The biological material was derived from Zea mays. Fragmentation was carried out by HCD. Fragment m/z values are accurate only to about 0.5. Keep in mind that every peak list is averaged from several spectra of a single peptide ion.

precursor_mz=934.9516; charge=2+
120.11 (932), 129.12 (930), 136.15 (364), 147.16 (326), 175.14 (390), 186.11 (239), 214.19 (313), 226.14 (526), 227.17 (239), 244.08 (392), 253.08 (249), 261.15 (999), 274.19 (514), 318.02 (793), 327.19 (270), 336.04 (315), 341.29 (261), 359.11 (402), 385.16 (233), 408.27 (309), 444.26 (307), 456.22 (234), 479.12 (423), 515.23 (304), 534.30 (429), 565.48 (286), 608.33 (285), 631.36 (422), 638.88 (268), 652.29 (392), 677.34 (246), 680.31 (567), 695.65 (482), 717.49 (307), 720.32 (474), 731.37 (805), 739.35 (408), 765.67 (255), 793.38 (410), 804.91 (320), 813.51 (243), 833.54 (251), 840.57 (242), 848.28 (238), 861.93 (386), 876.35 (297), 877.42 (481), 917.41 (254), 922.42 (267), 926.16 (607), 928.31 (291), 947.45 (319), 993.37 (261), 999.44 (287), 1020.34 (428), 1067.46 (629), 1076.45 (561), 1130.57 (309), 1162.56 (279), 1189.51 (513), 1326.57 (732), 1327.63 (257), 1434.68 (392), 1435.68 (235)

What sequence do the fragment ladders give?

Precursor record: m/z 934.9516 | charge 2+ | neutral mass 1867.889 Da.

y ladder as read from the C-terminus, with water plus a proton (19.018) as the base:
y1 147.16: +128.14 = K/Q
y2 261.15: +113.99 = N
y3 408.27: +147.12 = F
y4 479.12: +70.85 = A
y5 608.33: +129.21 = E
y6 739.35: +131.02 = M
y7 876.35: +137.00 = H
y8 947.45: +71.10 = A
y9 1076.45: +129.00 = E
y10 1189.51: +113.06 = L/I
y11 1326.57: +137.06 = H
Step from the final y ion to the whole peptide (MH+): 542.33 = a stretch of undetermined residues

Starting from a proton (1.007), the b series reads from the N-terminus:
b2 244.08: +243.07 = tentatively D + K/Q, or E + N, or G + W, or R + S, order unknown
b3 359.11: +115.03 = D
b ion 680.31: +321.20 = a stretch of undetermined residues
b ion 793.38: +113.07 = L/I
b ion 922.42: +129.04 = E
b ion 993.37: +70.95 = A
b ion 1130.57: +137.20 = H

Between the cleavages of b 359.11 and y 1326.57, by the precursor mass: 184.22 = tentatively A + L/I, or P + S, order unknown

Combined: <243.07>D<184.22>HLEAHMEAFN(K/Q). These steps give only the mass of each gap. I and L are not distinguished.

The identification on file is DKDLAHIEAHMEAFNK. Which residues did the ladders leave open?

DK weighs 243.122, for the gap of 243.07.
LA weighs 184.121, for the gap of 184.22.
Peptide mass: 1867.889 Da (calculated).

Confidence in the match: 0.99
Peak identities: {"Imm-F": 120.11, "y1-H2O": 129.12, "y1": 147.16, "b2-H2O": 226.14, "b2": 244.08, "y2": 261.15, "b3": 359.11, "y3": 408.27, "a4": 444.26, "y4": 479.12, "a5": 515.23, "y5": 608.33, "b11^2": 631.36, "a6": 652.29, "b6": 680.31, "b13^2": 731.37, "y6": 739.35, "b7": 793.38, "y14^2": 813.51, "b15^2": 861.93, "y7": 876.35, "y15^2": 877.42, "b8": 922.42, "p-H2O^2": 926.16, "y8": 947.45, "b9": 993.37, "y9": 1076.45, "b10": 1130.57, "y10": 1189.51, "y11": 1326.57, "y11+i": 1327.63}